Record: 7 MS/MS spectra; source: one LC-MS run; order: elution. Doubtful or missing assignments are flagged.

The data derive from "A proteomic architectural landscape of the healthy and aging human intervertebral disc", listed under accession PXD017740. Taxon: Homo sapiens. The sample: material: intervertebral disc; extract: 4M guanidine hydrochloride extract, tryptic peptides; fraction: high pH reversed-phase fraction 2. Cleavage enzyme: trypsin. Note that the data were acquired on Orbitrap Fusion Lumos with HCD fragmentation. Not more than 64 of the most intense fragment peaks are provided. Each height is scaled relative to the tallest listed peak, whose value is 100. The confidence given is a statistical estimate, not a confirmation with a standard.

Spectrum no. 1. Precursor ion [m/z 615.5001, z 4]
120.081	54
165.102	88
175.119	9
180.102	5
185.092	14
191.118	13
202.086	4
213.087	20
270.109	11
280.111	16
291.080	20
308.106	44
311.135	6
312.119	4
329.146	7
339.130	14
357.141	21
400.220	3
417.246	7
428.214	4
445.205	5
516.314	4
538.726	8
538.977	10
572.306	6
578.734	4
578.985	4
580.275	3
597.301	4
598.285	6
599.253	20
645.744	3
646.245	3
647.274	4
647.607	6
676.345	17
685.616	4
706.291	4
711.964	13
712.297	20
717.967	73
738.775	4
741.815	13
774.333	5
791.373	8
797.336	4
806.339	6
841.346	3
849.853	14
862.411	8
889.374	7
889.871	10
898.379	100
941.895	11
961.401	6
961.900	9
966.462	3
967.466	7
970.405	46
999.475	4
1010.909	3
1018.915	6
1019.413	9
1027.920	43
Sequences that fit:
#1 FC[Carbamidomethyl]PDGSPSEC[Carbamidomethyl]H[Carbamidomethyl]EHADC[Carbamidomethyl]VLER: possible, 55%
#2 FC[Carbamidomethyl]PDGSPSEC[Carbamidomethyl]HEH[Carbamidomethyl]ADC[Carbamidomethyl]VLER: unlikely, 10%
#3 FC[Carbamidomethyl]PDGSPSEC[Carbamidomethyl]HE[Carbamidomethyl]HADC[Carbamidomethyl]VLER: unlikely, 5%
Same sequence; the site is what is uncertain.
Peaks accounted for (top candidate): 175.119 (y1 +R) | 417.246 (y3 +LE) | 516.314 (y4 +V) | 676.345 (y5 +C[Carbamidomethyl]) | 791.373 (y6 +D) | 862.411 (y7 +A) | 999.475 (y8 +H) | 741.815 (y11^2+ +C[Carbamidomethyl]H[Carbamidomethyl]E) | 806.339 (y12^2+ +E) | 849.853 (y13^2+ +S) | 898.379 (y14^2+ +P) | 599.253 (y14^3+) | 941.895 (y15^2+ +S) | 970.405 (y16^2+ +G) | 647.274 (y16^3+) | 1027.920 (y17^2+ +D) | 685.616 (y17^3+) | 717.967 (y18^3+ +P) | 538.726 (y18^4+) | 578.734 (y19^4+ +C[Carbamidomethyl]) | 308.106 (b2 +FC[Carbamidomethyl]) | 400.220 (y3-NH3) | 797.336 (y12-H2O^2+) | 841.346 (y13-NH3^2+) | 889.374 (y14-H2O^2+) | 889.871 (y14-NH3^2+) | 961.401 (y16-H2O^2+) | 961.900 (y16-NH3^2+) | 1018.915 (y17-H2O^2+) | 1019.413 (y17-NH3^2+) | 280.111 (a2) | 185.092 (int. SP) | 213.087 (int. PD) | 270.109 (int. PDG) | 329.146 (int. GSPS) | 357.141 (int. PDGS) | 120.081 (imm F) | 538.977 (y18^4+ iso1) | 578.985 (y19^4+ iso1) | 647.607 (y16^3+ iso1)

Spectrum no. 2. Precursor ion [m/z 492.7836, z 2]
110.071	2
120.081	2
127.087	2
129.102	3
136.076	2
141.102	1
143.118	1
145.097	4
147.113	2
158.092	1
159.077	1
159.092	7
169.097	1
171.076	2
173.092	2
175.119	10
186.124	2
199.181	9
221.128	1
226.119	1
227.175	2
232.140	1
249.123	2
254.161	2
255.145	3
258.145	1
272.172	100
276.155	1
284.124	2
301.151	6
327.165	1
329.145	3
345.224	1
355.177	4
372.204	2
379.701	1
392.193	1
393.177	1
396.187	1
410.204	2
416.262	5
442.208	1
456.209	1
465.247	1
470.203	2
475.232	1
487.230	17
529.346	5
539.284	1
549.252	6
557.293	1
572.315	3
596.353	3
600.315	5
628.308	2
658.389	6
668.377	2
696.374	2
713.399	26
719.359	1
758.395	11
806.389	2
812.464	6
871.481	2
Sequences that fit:
#1 LLWK[Carbamidomethyl]DPR: possible, 55%
#2 LLWKD[Carbamidomethyl]PR: unlikely, 15%
Same sequence; the site is what is uncertain.
Peaks accounted for (top candidate): 175.119 (y1 +R) | 272.172 (y2 +P) | 572.315 (y4 +K[Carbamidomethyl]D) | 758.395 (y5 +W) | 379.701 (y5^2+) | 871.481 (y6 +L) | 227.175 (b2 +LL) | 713.399 (b5 +WK[Carbamidomethyl]D) | 158.092 (y1-NH3) | 254.161 (y2-H2O) | 255.145 (y2-NH3) | 696.374 (b5-NH3) | 199.181 (a2) | 301.151 (int. K[Carbamidomethyl]D) | 372.204 (int. WK[Carbamidomethyl]) | 487.230 (int. WK[Carbamidomethyl]D) | 600.315 (int. LWK[Carbamidomethyl]D) | 159.092 (imm W)

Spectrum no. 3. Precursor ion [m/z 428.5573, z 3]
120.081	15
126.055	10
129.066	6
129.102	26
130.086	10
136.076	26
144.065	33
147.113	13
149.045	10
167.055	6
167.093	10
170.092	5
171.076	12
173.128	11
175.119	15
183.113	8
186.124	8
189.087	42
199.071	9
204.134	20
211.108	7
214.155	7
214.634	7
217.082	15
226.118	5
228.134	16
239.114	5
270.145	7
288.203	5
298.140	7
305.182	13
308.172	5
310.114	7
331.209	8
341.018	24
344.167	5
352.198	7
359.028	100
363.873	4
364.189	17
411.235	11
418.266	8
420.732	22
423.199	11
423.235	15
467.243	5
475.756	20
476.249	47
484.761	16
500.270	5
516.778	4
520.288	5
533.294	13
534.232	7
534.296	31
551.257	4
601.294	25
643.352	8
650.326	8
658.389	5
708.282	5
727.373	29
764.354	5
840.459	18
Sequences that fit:
#1 DTVQIH[Carbamidomethyl]DITGK: likely, 75%
Peaks accounted for: 147.113 (y1 +K) | 204.134 (y2 +G) | 305.182 (y3 +T) | 418.266 (y4 +I) | 533.294 (y5 +D) | 727.373 (y6 +H[Carbamidomethyl]) | 364.189 (y6^2+) | 840.459 (y7 +I) | 420.732 (y7^2+) | 484.761 (y8^2+ +Q) | 534.296 (y9^2+ +V) | 217.082 (b2 +DT) | 129.102 (y1-H2O) | 130.086 (y1-NH3) | 186.124 (y2-H2O) | 475.756 (y8-H2O^2+) | 476.249 (y8-NH3^2+) | 199.071 (b2-H2O) | 298.140 (b3-H2O) | 189.087 (a2) | 423.199 (int. IH[Carbamidomethyl]D) | 551.257 (int. QIH[Carbamidomethyl]D)

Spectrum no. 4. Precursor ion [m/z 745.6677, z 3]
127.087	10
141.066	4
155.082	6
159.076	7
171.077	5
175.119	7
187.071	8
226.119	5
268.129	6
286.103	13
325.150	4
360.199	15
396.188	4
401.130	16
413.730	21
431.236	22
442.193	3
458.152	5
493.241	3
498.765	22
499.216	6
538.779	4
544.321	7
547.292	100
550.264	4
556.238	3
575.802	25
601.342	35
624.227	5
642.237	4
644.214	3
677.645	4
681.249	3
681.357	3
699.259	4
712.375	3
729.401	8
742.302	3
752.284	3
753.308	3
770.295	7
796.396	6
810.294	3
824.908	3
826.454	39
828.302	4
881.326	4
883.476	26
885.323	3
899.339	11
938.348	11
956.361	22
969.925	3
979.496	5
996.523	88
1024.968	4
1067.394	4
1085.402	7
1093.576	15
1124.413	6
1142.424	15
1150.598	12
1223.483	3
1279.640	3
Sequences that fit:
#1 GEP[Oxidation]GDDGPSGAEGPP[Oxidation]GPQGLAGQR: likely, 70%
Peaks accounted for: 175.119 (y1 +R) | 360.199 (y3 +GQ) | 431.236 (y4 +A) | 544.321 (y5 +L) | 601.342 (y6 +G) | 729.401 (y7 +Q) | 826.454 (y8 +P) | 413.730 (y8^2+) | 883.476 (y9 +G) | 996.523 (y10 +P[Oxidation]) | 498.765 (y10^2+) | 1093.576 (y11 +P) | 547.292 (y11^2+) | 1150.598 (y12 +G) | 575.802 (y12^2+) | 1279.640 (y13 +E) | 796.396 (y17^2+) | 824.908 (y18^2+ +G) | 1024.968 (y22^2+) | 187.071 (b2 +GE) | 644.214 (b7) | 828.302 (b9 +PS) | 885.323 (b10 +G) | 956.361 (b11 +A) | 1085.402 (b12 +E) | 1142.424 (b13 +G) | 712.375 (y7-NH3) | 979.496 (y10-NH3) | 538.779 (y11-NH3^2+) | 810.294 (b9-H2O) | 938.348 (b11-H2O) | 1067.394 (b12-H2O) | 1124.413 (b13-H2O) | 159.076 (a2) | 127.087 (int. GP-CO) | 155.082 (int. GP) | 171.077 (int. P[Oxidation]G) | 226.119 (int. PQ) | 268.129 (int. GPP[Oxidation]) | 286.103 (int. P[Oxidation]GD) | 325.150 (int. GPP[Oxidation]G) | 396.188 (int. P[Oxidation]GPQ) | 401.130 (int. P[Oxidation]GDD) | 442.193 (int. PSGAE) | 458.152 (int. P[Oxidation]GDDG) | 493.241 (int. PP[Oxidation]GPQ) | 499.216 (int. PSGAEG) | 550.264 (int. PP[Oxidation]GPQG)

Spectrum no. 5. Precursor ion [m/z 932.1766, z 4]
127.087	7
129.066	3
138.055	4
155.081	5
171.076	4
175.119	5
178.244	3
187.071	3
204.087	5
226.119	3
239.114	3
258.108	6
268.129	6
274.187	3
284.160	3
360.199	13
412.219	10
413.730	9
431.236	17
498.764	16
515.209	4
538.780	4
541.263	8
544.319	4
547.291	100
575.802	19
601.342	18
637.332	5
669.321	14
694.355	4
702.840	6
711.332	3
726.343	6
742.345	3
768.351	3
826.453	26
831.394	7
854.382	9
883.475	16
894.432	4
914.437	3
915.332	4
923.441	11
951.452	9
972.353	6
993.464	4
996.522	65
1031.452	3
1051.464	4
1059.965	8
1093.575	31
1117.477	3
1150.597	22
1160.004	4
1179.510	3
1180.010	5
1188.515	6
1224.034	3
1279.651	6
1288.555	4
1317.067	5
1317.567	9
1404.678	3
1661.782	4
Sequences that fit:
#1 AGEP[Oxidation]GLQGPAGPP[Oxidation]GEKGEP[Oxidation]GDDGP[Oxidation]SGAEGPP[Oxidation]GPQGLAGQR: likely, 65%
Peaks accounted for: 175.119 (y1 +R) | 360.199 (y3 +GQ) | 431.236 (y4 +A) | 544.319 (y5 +L) | 601.342 (y6 +G) | 826.453 (y8 +PQ) | 413.730 (y8^2+) | 883.475 (y9 +G) | 996.522 (y10 +P[Oxidation]) | 498.764 (y10^2+) | 1093.575 (y11 +P) | 547.291 (y11^2+) | 1150.597 (y12 +G) | 575.802 (y12^2+) | 1279.651 (y13 +E) | 129.066 (b2 +AG) | 258.108 (b3 +E) | 541.263 (b6 +P[Oxidation]GL) | 669.321 (b7 +Q) | 726.343 (b8 +G) | 894.432 (b10 +PA) | 951.452 (b11 +G) | 1661.782 (b18) | 831.394 (b18^2+) | 1031.452 (b22^2+) | 1059.965 (b23^2+ +G) | 1160.004 (b25^2+ +P[Oxidation]S) | 1188.515 (b26^2+ +G) | 1224.034 (b27^2+ +A) | 1288.555 (b28^2+ +E) | 1317.067 (b29^2+ +G) | 538.780 (y11-NH3^2+) | 1117.477 (y24-NH3^2+) | 1179.510 (b26-H2O^2+) | 1180.010 (b26-NH3^2+) | 127.087 (int. GP-CO) | 155.081 (int. GP) | 171.076 (int. P[Oxidation]G) | 187.071 (int. GE) | 226.119 (int. PQ) | 268.129 (int. GPP[Oxidation]) | 284.160 (int. P[Oxidation]GL) | 412.219 (int. P[Oxidation]GLQ) | 515.209 (int. P[Oxidation]SGAEG) | 1317.567 (b29^2+ iso1)

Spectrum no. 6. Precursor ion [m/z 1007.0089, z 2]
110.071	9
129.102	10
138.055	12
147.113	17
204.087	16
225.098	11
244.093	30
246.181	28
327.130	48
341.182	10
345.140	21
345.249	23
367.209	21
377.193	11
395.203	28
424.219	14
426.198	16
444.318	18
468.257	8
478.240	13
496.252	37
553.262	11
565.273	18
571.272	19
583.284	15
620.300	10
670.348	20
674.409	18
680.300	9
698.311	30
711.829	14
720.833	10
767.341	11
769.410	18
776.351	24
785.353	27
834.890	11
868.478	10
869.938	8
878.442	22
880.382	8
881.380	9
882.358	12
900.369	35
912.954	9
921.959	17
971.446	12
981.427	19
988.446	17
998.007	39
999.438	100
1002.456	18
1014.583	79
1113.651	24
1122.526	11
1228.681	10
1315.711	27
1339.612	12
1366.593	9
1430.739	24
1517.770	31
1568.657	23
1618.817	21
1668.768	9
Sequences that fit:
#1 VASHTSDSDVPSGVTEVVVK: confident, 99%
Formula: C85H141N23O33; Error: -1.5 ppm; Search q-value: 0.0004; Organism: Homo sapiens; Peptide ends: one end was not made by the enzyme
Peaks accounted for: 147.113 (y1 +K) | 246.181 (y2 +V) | 345.249 (y3 +V) | 444.318 (y4 +V) | 674.409 (y6 +TE) | 1014.583 (y10) | 1113.651 (y11 +V) | 1228.681 (y12 +D) | 1315.711 (y13 +S) | 1430.739 (y14 +D) | 1517.770 (y15 +S) | 1618.817 (y16 +T) | 878.442 (y17^2+ +H) | 921.959 (y18^2+ +S) | 395.203 (b4) | 496.252 (b5 +T) | 583.284 (b6 +S) | 698.311 (b7 +D) | 900.369 (b9 +SD) | 999.438 (b10 +V) | 1339.612 (b14) | 720.833 (b15^2+ +T) | 1668.768 (b17 +EV) | 834.890 (b17^2+) | 129.102 (y1-H2O) | 912.954 (y18-H2O^2+) | 377.193 (b4-H2O) | 478.240 (b5-H2O) | 565.273 (b6-H2O) | 680.300 (b7-H2O) | 882.358 (b9-H2O) | 981.427 (b10-H2O) | 711.829 (b15-H2O^2+) | 776.351 (b16-H2O^2+) | 367.209 (a4) | 468.257 (a5) | 971.446 (a10) | 998.007 (p-H2O^2+) | 225.098 (int. SH) | 341.182 (int. VPSG) | 571.272 (int. PSGVTE) | 110.071 (imm H)

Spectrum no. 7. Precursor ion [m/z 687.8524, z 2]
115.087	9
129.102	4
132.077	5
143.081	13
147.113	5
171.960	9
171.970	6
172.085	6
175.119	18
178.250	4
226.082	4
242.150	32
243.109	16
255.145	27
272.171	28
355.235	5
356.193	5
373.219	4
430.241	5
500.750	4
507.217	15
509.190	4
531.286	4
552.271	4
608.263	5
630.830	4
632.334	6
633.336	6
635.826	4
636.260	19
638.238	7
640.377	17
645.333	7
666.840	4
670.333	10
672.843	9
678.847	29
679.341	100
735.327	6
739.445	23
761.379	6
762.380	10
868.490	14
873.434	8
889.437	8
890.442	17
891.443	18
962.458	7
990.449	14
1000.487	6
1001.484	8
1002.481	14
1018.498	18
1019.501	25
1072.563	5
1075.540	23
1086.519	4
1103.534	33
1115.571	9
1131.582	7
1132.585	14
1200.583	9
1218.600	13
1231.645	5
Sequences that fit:
#1 NQLEEVPSALPR with a sodium ion in place of a proton (+21.982 Da) (unlocalised): probable, 90%
Organism: Homo sapiens
Peaks accounted for: 175.119 (y1 +R) | 272.171 (y2 +P) | 640.377 (y6) | 739.445 (y7 +V) | 868.490 (y8 +E) | 630.830 (y11^2+ +QLE[Cation:Na]) | 243.109 (b2 +NQ) | 356.193 (b3 +L) | 507.217 (b4 +E[Cation:Na]) | 636.260 (b5 +E) | 735.327 (b6 +V) | 990.449 (b9 +PSA) | 1103.534 (b10 +L) | 1200.583 (b11 +P) | 255.145 (y2-NH3) | 1002.481 (y9-NH3) | 1115.571 (y10-NH3) | 226.082 (b2-NH3) | 608.263 (a5) | 962.458 (a9) | 1075.540 (a10) | 678.847 (p-H2O^2+) | 679.341 (p-NH3^2+) | 242.150 (int. QL)